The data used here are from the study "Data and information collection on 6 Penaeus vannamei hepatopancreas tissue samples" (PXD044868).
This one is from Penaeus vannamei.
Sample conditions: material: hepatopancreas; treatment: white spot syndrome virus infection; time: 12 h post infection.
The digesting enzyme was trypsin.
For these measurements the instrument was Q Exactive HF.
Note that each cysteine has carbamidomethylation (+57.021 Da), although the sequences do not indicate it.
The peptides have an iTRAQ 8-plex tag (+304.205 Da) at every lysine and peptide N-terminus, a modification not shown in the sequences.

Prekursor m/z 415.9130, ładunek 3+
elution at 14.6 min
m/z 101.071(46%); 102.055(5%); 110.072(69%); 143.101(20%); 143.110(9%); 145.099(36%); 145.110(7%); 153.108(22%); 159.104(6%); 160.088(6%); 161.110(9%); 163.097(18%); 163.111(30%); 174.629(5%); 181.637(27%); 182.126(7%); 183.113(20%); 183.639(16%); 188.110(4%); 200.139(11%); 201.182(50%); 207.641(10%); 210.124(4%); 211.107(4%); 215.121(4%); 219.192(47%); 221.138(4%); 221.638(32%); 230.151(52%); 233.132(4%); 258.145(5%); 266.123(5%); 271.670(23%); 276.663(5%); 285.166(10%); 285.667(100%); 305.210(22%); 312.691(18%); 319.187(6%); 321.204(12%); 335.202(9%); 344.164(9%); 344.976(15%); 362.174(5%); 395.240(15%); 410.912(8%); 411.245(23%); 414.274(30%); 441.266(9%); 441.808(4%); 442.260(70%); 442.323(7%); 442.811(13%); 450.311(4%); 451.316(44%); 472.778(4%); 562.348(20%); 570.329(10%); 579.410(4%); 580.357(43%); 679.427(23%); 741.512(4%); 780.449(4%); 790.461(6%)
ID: unknown